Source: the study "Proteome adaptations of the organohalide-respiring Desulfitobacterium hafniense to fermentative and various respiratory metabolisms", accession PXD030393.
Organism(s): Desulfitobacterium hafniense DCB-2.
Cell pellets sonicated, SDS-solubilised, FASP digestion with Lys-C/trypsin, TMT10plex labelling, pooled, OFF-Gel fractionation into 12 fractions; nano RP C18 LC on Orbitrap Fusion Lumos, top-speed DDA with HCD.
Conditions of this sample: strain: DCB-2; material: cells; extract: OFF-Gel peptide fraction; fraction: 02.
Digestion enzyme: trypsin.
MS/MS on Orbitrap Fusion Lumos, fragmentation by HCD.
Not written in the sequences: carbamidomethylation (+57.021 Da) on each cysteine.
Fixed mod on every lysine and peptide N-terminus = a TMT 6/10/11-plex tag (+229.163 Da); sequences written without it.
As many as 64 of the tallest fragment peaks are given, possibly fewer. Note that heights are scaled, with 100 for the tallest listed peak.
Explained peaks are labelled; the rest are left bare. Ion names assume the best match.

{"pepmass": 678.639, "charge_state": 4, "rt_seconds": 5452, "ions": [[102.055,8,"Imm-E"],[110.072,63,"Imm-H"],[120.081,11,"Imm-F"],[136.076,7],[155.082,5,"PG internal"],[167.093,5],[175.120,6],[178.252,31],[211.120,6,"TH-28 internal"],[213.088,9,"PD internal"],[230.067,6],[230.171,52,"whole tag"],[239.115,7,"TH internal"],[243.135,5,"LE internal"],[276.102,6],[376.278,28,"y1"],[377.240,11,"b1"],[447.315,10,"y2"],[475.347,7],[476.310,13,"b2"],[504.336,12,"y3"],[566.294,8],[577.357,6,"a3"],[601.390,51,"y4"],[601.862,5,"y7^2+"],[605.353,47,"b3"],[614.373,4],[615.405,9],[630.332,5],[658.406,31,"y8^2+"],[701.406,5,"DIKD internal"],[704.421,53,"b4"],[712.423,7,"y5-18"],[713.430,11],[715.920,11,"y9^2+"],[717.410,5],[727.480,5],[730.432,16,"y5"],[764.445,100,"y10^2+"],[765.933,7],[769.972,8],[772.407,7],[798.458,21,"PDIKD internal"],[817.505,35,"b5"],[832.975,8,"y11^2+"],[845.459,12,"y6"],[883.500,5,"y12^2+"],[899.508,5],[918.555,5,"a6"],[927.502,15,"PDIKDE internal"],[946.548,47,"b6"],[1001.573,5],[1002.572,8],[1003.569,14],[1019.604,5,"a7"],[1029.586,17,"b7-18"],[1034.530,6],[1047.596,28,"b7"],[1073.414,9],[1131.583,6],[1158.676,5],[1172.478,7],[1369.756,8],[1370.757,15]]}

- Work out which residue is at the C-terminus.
  Residue: lysine (K).

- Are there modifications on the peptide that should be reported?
  None to report.

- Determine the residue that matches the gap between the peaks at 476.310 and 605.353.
  The spacing of 129.043 matches glutamate (E), whose residue mass is 129.043.

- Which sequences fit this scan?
  FVEVLETHPDIKDEPGAK
Certainty: almost certain

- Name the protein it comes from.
  ABC transporter related (Dhaf_2528, B8FUE1), residues 312 to 329.

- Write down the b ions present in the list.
  b1, b2, b3, b4, b5, b6 and b7.